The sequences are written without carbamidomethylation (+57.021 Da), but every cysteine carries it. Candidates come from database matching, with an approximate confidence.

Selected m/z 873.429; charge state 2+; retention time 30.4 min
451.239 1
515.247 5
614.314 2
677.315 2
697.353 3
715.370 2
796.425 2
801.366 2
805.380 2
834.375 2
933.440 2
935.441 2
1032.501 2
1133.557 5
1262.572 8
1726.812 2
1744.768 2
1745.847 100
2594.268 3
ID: KQLNPTETGEMVAGDR
Certainty: 60%
Could also be: other (prob. 40%)
Ion assignments: precursor (1745.847), y12 (1262.572), y9 (935.441), y8 (834.375)
Likely co-fragmented peptide: VGSEAAVTVQQSAESQR (2+, m/z 873.93): b6 (515.247), b7 (614.314), y7 (805.380), y8 (933.440), y9 (1032.501), y10 (1133.557)

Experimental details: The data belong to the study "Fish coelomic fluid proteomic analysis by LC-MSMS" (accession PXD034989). Peptides were produced with trypsin as the protease. Instrument | timsTOF Pro.